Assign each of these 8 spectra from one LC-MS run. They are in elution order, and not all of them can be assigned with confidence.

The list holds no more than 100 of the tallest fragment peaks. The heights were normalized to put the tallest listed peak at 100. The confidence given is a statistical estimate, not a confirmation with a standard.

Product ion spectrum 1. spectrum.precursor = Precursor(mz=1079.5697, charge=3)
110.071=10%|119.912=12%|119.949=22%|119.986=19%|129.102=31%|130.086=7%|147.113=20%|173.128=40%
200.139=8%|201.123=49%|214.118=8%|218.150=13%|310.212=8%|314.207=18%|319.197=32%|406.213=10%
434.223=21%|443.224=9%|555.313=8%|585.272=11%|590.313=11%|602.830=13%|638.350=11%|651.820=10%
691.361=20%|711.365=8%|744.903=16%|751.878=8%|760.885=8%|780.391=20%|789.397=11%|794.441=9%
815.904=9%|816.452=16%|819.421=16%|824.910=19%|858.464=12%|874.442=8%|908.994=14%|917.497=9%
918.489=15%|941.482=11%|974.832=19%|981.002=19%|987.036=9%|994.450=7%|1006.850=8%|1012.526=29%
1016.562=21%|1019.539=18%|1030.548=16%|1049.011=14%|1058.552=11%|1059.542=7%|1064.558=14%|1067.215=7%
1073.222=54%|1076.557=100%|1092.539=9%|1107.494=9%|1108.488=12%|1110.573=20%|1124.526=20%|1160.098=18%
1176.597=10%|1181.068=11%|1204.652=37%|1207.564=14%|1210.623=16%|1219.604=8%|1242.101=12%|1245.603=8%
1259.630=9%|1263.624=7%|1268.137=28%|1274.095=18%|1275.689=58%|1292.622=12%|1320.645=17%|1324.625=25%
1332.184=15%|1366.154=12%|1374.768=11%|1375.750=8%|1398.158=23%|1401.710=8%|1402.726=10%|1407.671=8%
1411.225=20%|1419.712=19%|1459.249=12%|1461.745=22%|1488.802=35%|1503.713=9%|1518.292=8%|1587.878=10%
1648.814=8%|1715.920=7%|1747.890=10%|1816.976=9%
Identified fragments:
y1+ 147.113
y2+ 218.150
y3+ 319.197
y4+ 434.223
y6+ 590.313
y7+ 691.361
y8+ 819.421
y9+ 918.489
y10+ 1019.539
y11+ 1076.557
y12+ 1204.652
y12++ 602.830
y13+ 1275.689
y13++ 638.350
y14+ 1374.768
y15+ 1488.802
y15++ 744.903
y16+ 1587.878
y16++ 794.441
y18+ 1715.920
y18++ 858.464
y19+ 1816.976
y19++ 908.994
y21++ 987.036
y22++ 1030.548
y23++ 1110.573
y24++ 1160.098
y25++ 1210.623
y26++ 1268.137
y27++ 1332.184
y29++ 1411.225
y30++ 1461.745
y30+++ 974.832
y31++ 1518.292
y31+++ 1012.526
b2+ 201.123
b3+ 314.207
b8+ 816.452
b9+ 917.497
b10+ 1016.562
b11+ 1176.597
b12+ 1263.624
b13+ 1320.645
b14+ 1419.712
b15++ 760.885
b16++ 789.397
b17+ 1648.814
b17++ 824.910
b18+ 1747.890
b18++ 874.442
b20++ 981.002
b30++ 1459.249
y1-H2O+ 129.102
y1-NH3+ 130.086
y2-H2O+ 200.139
y11-H2O+ 1058.552
y11-NH3+ 1059.542
y26-NH3++ 1259.630
b6-H2O+ 555.313
b12-H2O+ 1245.603
b13-H2O++ 651.820
b15-H2O++ 751.878
b16-H2O++ 780.391
b17-H2O++ 815.904
a2+ 173.128
precursor-H2O+++ 1073.222
internal VN 214.118
Assignment: TVLTGTKDTVC[Carbamidomethyl]SGVTGAVNVAKGTVQTGVDTAK as its M+1 isotope (0.99)
Residues whose order the peaks leave open: T1-V2, G5-T6, G28-V29

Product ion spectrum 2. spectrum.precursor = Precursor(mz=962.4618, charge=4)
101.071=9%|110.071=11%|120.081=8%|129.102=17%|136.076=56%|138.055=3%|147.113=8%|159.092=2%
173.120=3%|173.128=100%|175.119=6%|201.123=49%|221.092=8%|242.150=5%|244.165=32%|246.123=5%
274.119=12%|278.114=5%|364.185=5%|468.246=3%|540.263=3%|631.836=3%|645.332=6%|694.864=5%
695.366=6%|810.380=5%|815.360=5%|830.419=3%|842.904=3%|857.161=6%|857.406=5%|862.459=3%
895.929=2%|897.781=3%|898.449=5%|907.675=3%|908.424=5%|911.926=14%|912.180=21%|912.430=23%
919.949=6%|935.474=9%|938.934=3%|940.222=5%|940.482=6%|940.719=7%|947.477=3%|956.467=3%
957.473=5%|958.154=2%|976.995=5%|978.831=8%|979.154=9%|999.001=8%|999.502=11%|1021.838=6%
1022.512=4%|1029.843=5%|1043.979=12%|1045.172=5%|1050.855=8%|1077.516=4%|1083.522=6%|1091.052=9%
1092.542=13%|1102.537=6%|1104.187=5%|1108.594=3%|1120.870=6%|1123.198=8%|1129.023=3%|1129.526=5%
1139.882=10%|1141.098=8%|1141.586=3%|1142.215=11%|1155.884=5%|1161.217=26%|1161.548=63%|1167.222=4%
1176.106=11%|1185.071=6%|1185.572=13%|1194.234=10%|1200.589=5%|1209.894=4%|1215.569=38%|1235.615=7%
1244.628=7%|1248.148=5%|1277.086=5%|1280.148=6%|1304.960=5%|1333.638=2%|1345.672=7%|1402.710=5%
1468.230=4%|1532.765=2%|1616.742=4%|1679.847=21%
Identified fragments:
y1+ 147.113
y4+ 468.246
y7+ 815.360
y17++ 919.949
y20++ 1091.052
y22++ 1176.106
y23++ 1244.628
y24++ 1280.148
y25++ 1345.672
y27+++ 978.831
y28+++ 1021.838
y29+++ 1050.855
y30+++ 1104.187
y31+++ 1123.198
y32+++ 1142.215
y33+++ 1161.217
y34+++ 1215.569
y34++++ 911.926
b2+ 201.123
b3+ 364.185
b31+++ 1083.522
b34+++ 1209.894
y1-H2O+ 129.102
y23-H2O++ 1235.615
y24-CH4SO++ 1248.148
a2+ 173.128
internal YG 221.092
internal QL 242.150
internal YGG 278.114
Q immonium 101.071
H immonium 110.071
Y immonium 136.076
y34++++ isotope 912.180
y34++++ 2nd isotope 912.430
y33+++ isotope 1161.548
Assignment: TVYGGGC[Carbamidomethyl]SEMLMAHAVTQLANRTPGKEAVAM[Oxidation]ESYAK as its M+2 isotope (0.95)
Residues whose order the peaks leave open: T1-V2, M10-L11, A15-V16, T17-L19, A20-V29, A30-M31, S33-Y34

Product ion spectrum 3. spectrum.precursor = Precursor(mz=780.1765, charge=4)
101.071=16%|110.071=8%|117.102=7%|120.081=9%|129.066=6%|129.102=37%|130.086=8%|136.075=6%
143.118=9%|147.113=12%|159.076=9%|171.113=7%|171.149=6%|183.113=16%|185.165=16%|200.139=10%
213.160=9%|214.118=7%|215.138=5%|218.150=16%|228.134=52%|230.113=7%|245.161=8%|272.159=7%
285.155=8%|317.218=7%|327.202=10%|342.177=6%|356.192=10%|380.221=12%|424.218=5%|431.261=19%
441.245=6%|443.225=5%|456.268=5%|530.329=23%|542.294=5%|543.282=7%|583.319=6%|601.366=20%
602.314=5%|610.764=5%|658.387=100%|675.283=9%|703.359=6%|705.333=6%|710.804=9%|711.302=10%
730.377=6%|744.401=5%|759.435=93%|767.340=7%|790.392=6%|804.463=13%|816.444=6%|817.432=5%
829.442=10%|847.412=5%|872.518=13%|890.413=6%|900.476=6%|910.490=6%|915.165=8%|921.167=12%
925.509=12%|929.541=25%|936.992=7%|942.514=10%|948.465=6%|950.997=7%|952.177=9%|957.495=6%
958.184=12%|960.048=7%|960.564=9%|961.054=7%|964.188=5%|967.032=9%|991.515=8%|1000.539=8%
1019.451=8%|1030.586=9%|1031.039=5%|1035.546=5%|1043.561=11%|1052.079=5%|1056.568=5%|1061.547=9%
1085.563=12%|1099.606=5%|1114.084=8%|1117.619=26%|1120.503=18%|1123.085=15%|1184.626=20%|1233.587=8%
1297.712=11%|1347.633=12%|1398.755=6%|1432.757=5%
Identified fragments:
y1+ 147.113
y2+ 218.150
y3+ 317.218
y4+ 431.261
y5+ 530.329
y6+ 601.366
y7+ 658.387
y8+ 759.435
y8++ 380.221
y9+ 872.518
y10+ 929.541
y11+ 1030.586
y12+ 1117.619
y15+ 1432.757
y19++ 910.490
y20++ 967.032
y22++ 1052.079
y29+++ 921.167
b2+ 129.066
b3+ 228.134
b4+ 356.192
b7+ 583.319
b12+ 1085.563
b12++ 543.282
b13+ 1184.626
b14+ 1297.712
b15+ 1398.755
b19++ 900.476
b20++ 950.997
b21++ 1000.539
b24++ 1123.085
y1-H2O+ 129.102
y1-NH3+ 130.086
y10-H2O++ 456.268
y12-H2O+ 1099.606
b22-NH3++ 1035.546
b24-H2O++ 1114.084
a2+ 101.071
a3+ 200.139
internal AV-CO 143.118
internal TG 159.076
internal AV 171.113
internal VL-CO 185.165
internal VL 213.160
internal VN 214.118
internal LT 215.138
internal TGA 230.113
internal LTG 272.159
internal VQG 285.155
internal VQGG 342.177
Assignment: GAVQGGLDTSKAVLTGTKDTVSTGLTGAVNVAK as its M+1 isotope (0.99)
Residues whose order the peaks leave open: G1-A2, G5-L7, D8-K11, G16-K18

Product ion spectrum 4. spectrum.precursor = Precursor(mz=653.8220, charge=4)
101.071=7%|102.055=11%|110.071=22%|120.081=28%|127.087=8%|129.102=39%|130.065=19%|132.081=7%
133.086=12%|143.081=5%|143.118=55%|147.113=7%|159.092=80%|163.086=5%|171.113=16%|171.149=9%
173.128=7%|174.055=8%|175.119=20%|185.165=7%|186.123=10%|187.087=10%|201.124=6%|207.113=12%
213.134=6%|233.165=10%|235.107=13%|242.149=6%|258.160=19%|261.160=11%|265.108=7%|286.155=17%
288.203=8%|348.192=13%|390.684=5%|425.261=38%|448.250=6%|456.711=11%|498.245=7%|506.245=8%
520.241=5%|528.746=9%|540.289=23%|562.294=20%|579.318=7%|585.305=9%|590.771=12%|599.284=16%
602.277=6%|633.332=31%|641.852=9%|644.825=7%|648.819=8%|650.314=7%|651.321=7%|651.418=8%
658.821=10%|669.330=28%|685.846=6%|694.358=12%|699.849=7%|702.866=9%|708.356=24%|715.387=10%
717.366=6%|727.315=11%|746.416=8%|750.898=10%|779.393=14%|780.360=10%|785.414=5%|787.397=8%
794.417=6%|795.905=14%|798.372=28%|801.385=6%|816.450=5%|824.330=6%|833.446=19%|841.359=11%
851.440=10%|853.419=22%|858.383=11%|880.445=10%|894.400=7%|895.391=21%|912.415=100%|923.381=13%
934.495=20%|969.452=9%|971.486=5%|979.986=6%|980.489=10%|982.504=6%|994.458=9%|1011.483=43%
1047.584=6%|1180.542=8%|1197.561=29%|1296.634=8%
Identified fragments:
y1+ 175.119
y2+ 288.203
y3+ 425.261
y3++ 213.134
y4+ 540.289
y5+ 669.330
y6+ 798.372
y7+ 912.415
y7++ 456.711
y8+ 1011.483
y8++ 506.245
y9+ 1197.561
y9++ 599.284
y10+ 1296.634
y10++ 648.819
b2+ 171.113
b4+ 498.245
b6+ 727.315
b7+ 841.359
b8+ 969.452
b9++ 528.746
b10++ 602.277
b11++ 658.821
b12++ 708.356
y5-H2O+ 651.321
y6-H2O+ 780.360
y6-H2O++ 390.684
y7-H2O+ 894.400
y7-NH3+ 895.391
y8-NH3+ 994.458
y9-NH3+ 1180.542
y9-NH3++ 590.771
b7-NH3+ 824.330
b11-NH3++ 650.314
b12-NH3++ 699.849
a2+ 143.118
internal SF-CO 207.113
internal FL-CO 233.165
internal SF 235.107
internal VW-CO 258.160
internal FL 261.160
internal VW 286.155
internal SFL 348.192
E immonium 102.055
H immonium 110.071
F immonium 120.081
W immonium 159.092
Assignment: GIW[Trp->Kynurenin]HNDNKSFLVWVNEEDHLR (0.85)
Residues whose order the peaks leave open: G1-I2, W3-H4, N5-D6

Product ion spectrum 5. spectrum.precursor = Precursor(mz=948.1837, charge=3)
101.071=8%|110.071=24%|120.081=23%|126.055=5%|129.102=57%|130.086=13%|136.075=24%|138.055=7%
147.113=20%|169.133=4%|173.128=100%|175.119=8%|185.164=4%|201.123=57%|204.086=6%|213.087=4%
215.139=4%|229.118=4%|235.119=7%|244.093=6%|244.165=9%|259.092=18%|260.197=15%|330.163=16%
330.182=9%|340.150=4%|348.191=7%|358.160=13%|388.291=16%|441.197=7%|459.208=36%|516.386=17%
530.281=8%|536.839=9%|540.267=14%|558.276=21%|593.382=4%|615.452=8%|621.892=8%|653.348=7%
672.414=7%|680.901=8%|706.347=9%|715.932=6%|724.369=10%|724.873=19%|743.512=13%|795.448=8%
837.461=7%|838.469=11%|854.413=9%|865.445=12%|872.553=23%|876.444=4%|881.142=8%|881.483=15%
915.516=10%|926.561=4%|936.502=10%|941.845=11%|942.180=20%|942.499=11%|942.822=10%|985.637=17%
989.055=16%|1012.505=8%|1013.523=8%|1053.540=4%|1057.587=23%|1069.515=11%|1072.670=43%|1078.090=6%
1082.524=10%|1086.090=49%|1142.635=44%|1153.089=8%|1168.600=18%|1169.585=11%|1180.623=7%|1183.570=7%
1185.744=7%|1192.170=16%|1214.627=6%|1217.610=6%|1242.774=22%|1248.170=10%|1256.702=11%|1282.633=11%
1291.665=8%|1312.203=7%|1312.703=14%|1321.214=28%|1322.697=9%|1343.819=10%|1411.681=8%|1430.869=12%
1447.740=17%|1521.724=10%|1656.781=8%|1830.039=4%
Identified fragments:
y1+ 147.113
y2+ 260.197
y3+ 388.291
y4+ 516.386
y5+ 615.452
y6+ 743.512
y7+ 872.553
y8+ 985.637
y9+ 1072.670
y9++ 536.839
y10+ 1185.744
y10++ 593.382
y11+ 1242.774
y11++ 621.892
y12+ 1343.819
y12++ 672.414
y13+ 1430.869
y13++ 715.932
y17+ 1830.039
y17++ 915.516
y18++ 989.055
y19++ 1057.587
y20++ 1086.090
y21++ 1142.635
y22++ 1192.170
y23++ 1256.702
y24++ 1321.214
y24+++ 881.142
b2+ 201.123
b3+ 330.163
b4+ 459.208
b5+ 558.276
b8+ 865.445
b9+ 1012.505
b11+ 1168.600
b12+ 1282.633
b13+ 1411.681
b13++ 706.347
b16+ 1656.781
b24++ 1291.665
y1-H2O+ 129.102
y1-NH3+ 130.086
y23-NH3++ 1248.170
y24-H2O++ 1312.203
y24-NH3++ 1312.703
b4-H2O+ 441.197
b5-H2O+ 540.267
b6-H2O+ 653.348
b17-H2O++ 876.444
a2+ 173.128
a5+ 530.281
precursor-H2O+++ 941.845
precursor-NH3+++ 942.180
internal VE 229.118
internal NE 244.093
internal EE 259.092
internal VEE-H2O 340.150
internal VEE 358.160
Q immonium 101.071
H immonium 110.071
F immonium 120.081
y24+++ isotope 881.483
Assignment: TVEEVLGHFGVNESTGLSLEQVKKLK as its M+1 isotope (0.99)
Residues whose order the peaks leave open: T1-V2, G10-V11

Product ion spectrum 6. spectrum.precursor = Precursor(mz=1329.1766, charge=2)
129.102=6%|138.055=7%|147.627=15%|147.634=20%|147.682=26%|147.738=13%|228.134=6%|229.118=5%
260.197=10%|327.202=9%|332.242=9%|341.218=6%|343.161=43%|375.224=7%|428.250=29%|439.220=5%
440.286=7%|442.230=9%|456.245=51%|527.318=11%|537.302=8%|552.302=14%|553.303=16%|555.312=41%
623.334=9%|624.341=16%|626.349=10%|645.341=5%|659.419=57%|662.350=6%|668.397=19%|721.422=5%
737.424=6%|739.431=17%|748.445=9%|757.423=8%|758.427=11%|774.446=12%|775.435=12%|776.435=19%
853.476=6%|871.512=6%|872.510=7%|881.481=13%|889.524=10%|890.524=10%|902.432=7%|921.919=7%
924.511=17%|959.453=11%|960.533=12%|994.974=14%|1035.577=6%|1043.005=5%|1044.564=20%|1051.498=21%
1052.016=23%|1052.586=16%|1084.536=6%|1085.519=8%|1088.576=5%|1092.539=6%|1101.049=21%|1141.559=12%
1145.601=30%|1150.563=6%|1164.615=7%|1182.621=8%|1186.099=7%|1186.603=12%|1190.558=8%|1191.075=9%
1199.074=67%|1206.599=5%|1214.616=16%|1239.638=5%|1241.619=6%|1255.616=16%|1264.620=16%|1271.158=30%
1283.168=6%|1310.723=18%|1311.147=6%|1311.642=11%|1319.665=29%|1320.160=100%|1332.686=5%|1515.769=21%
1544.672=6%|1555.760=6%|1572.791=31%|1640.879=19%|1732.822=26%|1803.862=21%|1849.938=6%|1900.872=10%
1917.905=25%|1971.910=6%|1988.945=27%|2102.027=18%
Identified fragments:
y2+ 260.197
y3+ 375.224
y5+ 659.419
y6+ 774.446
y7+ 960.533
y8+ 1088.576
y9+ 1145.601
y12+ 1515.769
y13+ 1572.791
y14+ 1732.822
y15+ 1803.862
y15++ 902.432
y16+ 1917.905
y16++ 959.453
y17+ 1988.945
y17++ 994.974
y18+ 2102.027
y19++ 1101.049
y21++ 1186.099
y22++ 1214.616
y23++ 1271.158
b2+ 229.118
b4+ 343.161
b5+ 456.245
b6+ 555.312
b7+ 668.397
b8+ 739.431
b9+ 853.476
b10+ 924.511
b11+ 1084.536
b12+ 1141.559
b22++ 1199.074
b23++ 1255.616
y1-H2O+ 129.102
y6-NH3+ 757.423
y13-NH3+ 1555.760
y16-NH3+ 1900.872
y17-NH3+ 1971.910
y18-NH3++ 1043.005
y19-NH3++ 1092.539
b6-H2O+ 537.302
b8-H2O+ 721.422
b22-NH3++ 1190.558
a5+ 428.250
a6+ 527.318
precursor-H2O++ 1319.665
precursor-NH3++ 1320.160
internal LGG 228.134
internal GGIV 327.202
internal LGGI 341.218
y6-NH3+ isotope 758.427
y21++ isotope 1186.603
Assignment: DLGGIVLANAC[Carbamidomethyl]GPC[Carbamidomethyl]IGQWDRKDIK as its M+1 isotope (0.99)
Residues whose order the peaks leave open: P13-I15, R20-K21

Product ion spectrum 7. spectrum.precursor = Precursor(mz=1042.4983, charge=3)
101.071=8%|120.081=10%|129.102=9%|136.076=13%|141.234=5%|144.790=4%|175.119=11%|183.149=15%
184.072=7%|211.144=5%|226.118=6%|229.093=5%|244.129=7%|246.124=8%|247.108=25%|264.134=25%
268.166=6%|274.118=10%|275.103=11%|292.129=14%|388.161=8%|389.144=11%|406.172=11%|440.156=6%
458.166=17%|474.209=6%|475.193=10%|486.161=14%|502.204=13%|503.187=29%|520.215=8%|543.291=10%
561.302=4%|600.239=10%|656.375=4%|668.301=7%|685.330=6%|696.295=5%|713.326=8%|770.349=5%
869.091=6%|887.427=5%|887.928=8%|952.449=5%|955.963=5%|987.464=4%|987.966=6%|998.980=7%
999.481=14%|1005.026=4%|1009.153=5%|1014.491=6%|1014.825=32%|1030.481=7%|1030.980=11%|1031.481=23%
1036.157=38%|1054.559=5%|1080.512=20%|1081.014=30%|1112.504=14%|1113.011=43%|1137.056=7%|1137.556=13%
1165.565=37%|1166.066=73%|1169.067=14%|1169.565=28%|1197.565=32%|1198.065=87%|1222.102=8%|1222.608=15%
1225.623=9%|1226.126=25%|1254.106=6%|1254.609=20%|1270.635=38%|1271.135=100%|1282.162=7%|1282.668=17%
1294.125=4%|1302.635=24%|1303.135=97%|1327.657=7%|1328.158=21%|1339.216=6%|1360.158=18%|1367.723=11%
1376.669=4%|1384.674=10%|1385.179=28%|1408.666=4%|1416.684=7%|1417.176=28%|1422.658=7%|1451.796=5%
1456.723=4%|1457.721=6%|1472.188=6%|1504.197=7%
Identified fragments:
y1+ 175.119
y14++ 887.427
y16++ 987.464
y17++ 1030.980
y18++ 1112.504
y20++ 1197.565
y21++ 1254.106
y22++ 1302.635
y24++ 1416.684
b2+ 292.129
b3+ 406.172
b4+ 520.215
b17++ 998.980
y18-CH4SO++ 1080.512
y20-CH4SO++ 1165.565
y21-CH4SO++ 1222.102
y22-CH4SO++ 1270.635
y22-NH3++ 1294.125
y24-CH4SO++ 1384.674
b2-H2O+ 274.118
b2-NH3+ 275.103
b3-H2O+ 388.161
b3-NH3+ 389.144
b4-H2O+ 502.204
b4-NH3+ 503.187
b5-NH3+ 600.239
b6-NH3+ 713.326
b7-NH3+ 770.349
a1+ 101.071
a2+ 264.134
precursor-NH3+++ 1036.157
internal PIG 268.166
Y immonium 136.076
y14++ isotope 887.928
y16++ isotope 987.966
b17++ isotope 999.481
y17++ isotope 1031.481
y18-CH4SO++ isotope 1081.014
y18++ isotope 1113.011
y20-CH4SO++ isotope 1166.066
y20++ isotope 1198.065
y21-CH4SO++ isotope 1222.608
y21++ isotope 1254.609
y22-CH4SO++ isotope 1271.135
y22++ isotope 1303.135
y24-CH4SO++ isotope 1385.179
y24++ isotope 1417.176
Assignment: QYNNPIGLYSAETLREM[Oxidation]AQMYQMSLR as its M+2 isotope (0.40); QYNNPIGLYSAETLREMAQM[Oxidation]YQMSLR as its M+2 isotope (0.35); QYNNPIGLYSAETLREMAQMYQM[Oxidation]SLR as its M+2 isotope (0.15)

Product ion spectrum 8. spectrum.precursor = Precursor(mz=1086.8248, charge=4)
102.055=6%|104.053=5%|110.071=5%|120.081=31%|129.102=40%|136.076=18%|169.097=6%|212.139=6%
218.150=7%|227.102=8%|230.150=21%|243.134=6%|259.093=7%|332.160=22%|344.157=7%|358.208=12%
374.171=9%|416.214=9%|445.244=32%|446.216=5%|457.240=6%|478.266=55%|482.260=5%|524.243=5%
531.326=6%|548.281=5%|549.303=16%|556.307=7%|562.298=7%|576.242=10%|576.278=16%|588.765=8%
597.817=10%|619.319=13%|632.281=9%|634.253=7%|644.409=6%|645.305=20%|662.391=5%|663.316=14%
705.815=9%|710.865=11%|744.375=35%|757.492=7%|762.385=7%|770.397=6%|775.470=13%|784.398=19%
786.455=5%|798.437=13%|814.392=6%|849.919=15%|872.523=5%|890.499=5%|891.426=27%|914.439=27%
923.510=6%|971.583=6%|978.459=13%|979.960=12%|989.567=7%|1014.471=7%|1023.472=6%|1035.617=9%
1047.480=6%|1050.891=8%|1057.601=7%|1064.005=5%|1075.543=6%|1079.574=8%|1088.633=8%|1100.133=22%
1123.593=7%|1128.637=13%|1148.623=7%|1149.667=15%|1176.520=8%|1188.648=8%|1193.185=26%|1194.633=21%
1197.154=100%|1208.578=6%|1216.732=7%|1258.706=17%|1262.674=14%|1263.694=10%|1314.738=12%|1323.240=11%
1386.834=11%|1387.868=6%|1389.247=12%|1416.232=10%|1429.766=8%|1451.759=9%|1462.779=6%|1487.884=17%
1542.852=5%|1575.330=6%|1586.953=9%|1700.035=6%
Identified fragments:
y2+ 218.150
y4+ 478.266
y5+ 549.303
y6+ 662.391
y7+ 775.470
y8+ 890.499
y9+ 989.567
y10+ 1088.633
y11+ 1216.732
y13+ 1386.834
y14+ 1487.884
y15+ 1586.953
y16+ 1700.035
y18++ 971.583
y19++ 1035.617
y20++ 1100.133
y21++ 1149.667
y22++ 1193.185
y23++ 1258.706
y28++ 1575.330
b2+ 230.150
b3+ 358.208
b7+ 786.455
b8+ 923.510
b10+ 1123.593
b10++ 562.298
b11+ 1194.633
b11++ 597.817
b13++ 710.865
b14++ 784.398
b15++ 849.919
b16++ 914.439
b17++ 979.960
b18++ 1023.472
y1-H2O+ 129.102
b2-H2O+ 212.139
b18-H2O++ 1014.471
b19-H2O++ 1064.005
internal AP 169.097
internal PE 227.102
internal EI 243.134
internal APY 332.160
internal PEF 374.171
internal LAPY 445.244
internal PIHAE 548.281
internal PIHAEA 619.319
internal PEFME 634.253
E immonium 102.055
M immonium 104.053
H immonium 110.071
F immonium 120.081
Y immonium 136.076
Assignment: TKQFAPIHAEAPEFMEMSVEQEILVTGIKVVDLLAPYAK as its M+1 isotope (0.99)
Residues whose order the peaks leave open: T1-K2, F4-I7, A9-E10, P12-E13, E22-I23, G27-I28, P36-Y37, A38-K39

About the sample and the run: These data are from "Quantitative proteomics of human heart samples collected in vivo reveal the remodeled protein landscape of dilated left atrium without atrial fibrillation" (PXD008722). The sample analysed here came from Homo sapiens. Sample conditions: material: right atrium biopsy; clinical group: mitral valve regurgitation; fraction: 5. Digested with trypsin. Acquisition details: instrument Q Exactive, fragmentation HCD.